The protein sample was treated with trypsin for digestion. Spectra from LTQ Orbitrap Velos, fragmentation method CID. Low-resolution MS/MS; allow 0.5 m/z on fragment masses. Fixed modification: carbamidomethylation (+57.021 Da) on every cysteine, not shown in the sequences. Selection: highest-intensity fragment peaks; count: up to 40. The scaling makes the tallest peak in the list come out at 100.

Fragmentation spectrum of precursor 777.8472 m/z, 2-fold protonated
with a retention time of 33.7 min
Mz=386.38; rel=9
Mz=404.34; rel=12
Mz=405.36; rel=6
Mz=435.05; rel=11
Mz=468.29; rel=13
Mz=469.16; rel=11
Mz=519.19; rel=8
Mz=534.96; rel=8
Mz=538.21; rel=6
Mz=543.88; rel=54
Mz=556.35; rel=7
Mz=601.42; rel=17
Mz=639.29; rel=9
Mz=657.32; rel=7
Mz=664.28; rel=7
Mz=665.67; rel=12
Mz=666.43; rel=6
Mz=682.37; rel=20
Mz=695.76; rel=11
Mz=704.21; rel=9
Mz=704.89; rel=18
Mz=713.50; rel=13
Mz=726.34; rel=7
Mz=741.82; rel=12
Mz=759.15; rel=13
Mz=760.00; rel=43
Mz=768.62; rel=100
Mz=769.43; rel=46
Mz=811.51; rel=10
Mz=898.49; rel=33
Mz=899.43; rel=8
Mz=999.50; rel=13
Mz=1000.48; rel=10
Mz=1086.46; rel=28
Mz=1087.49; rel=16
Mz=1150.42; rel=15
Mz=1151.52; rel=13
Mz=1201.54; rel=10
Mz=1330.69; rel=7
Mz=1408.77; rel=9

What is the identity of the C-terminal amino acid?
Lysine, written K.

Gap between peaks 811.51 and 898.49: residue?
The interval measures 86.98 and matches serine (S), residue mass 87.03.

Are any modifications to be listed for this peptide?
Yes (cyclisation to pyroglutamate on the N-terminus).

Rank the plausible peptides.
[Gln->pyro-Glu]-QIEDSTSEYDKEK
Probability correct: 99%

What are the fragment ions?
404.34: y3, 519.19: y4, 534.96: y9-H2O(2+), 538.21: b5-H2O, 543.88: y9(2+), 556.35: b5, 601.42: y10(2+), 639.29: b6-H2O, 657.32: b6, 664.28: y5-H2O, 682.37: y5, 704.89: b12(2+), 713.50: y12-H2O(2+), 726.34: b7-H2O, 768.62: parent-H2O(2+), 811.51: y6, 898.49: y7, 899.43: y7 iso1, 999.50: y8, 1000.48: y8 iso1, 1086.46: y9, 1087.49: y9 iso1, 1151.52: b10, 1201.54: y10, 1330.69: y11

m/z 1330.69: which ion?
m/z 1330.69 is assigned as y11, that is, the last 11 residues (EDSTSEYDKEK), charge 1+.

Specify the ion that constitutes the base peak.
The identity of the m/z 768.62 peak is parent-H2O(2+): the whole peptide after loss of water.

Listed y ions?
y3, y4, y5, y6, y7, y8, y9, y10 and y11.